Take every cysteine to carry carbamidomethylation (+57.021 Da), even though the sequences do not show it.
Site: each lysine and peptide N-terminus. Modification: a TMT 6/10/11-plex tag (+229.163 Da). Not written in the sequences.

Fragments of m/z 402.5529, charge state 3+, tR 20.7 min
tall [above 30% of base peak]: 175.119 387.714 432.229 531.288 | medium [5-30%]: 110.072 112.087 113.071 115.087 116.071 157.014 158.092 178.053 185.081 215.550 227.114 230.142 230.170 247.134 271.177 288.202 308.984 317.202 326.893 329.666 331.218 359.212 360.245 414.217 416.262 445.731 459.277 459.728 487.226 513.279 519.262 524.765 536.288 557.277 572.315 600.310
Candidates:
* SDSRENLR 0.99
Monoisotopic mass: 1204.6363 Da
Explained intensity: 61%
Order not shown by the fragments: E5-N6
Identified fragments:
m/z 112.09: Imm-R-NH3
m/z 158.09: y(1)-NH3
m/z 175.12: y(1)
m/z 230.17: intact tag
m/z 271.18: y(2)-NH3
m/z 288.20: y(2)
m/z 317.20: b(1)
m/z 387.71: y(6)++
m/z 414.22: b(2)-H2O
m/z 432.23: b(2)
m/z 459.73: b(6)++
m/z 487.23: int SREN
m/z 513.28: y(4)-H2O
m/z 519.26: b(3)
m/z 531.29: y(4)

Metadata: Digestion: trypsin.